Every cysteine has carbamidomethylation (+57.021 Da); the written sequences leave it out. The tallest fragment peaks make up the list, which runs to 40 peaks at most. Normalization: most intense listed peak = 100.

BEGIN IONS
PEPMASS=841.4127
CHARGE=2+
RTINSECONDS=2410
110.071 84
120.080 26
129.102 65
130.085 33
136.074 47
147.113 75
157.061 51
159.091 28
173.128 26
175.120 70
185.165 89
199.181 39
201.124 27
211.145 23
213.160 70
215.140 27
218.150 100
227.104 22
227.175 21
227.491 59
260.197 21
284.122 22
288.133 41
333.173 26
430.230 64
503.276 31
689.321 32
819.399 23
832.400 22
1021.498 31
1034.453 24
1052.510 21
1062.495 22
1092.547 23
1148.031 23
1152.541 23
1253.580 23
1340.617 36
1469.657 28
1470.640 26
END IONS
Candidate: LVESTMEQNFLQDK
Confidence in the match: very strong, 99%
Formula: C72H116N18O26S; Error: +4.7 ppm; Matched intensity: 36%; Backbone bonds with an ion: 7 of 13; Protein match: Gasdermin A (GSDMA, A0AAA9TLN6); Location: 416-429; Observed mass: 1680.811 Da; Order not shown by the fragments: L1-V2, E7-F10, L11-D13
Matched peaks:
120.080	immonium F
129.102	y1-H2O
130.085	y1-NH3
147.113	y1
185.165	a2
213.160	b2
503.276	y4
832.400	precursor-H2O++
1021.498	y8
1152.541	y9
1253.580	y10
1340.617	y11
1469.657	y12

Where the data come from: The analysed material came from Bos taurus. Sample details: strain: Holstein; material: rumen epithelium. Peptides were generated by digestion with trypsin. Mass spectrometer: Q Exactive HF. Fragmentation method: HCD.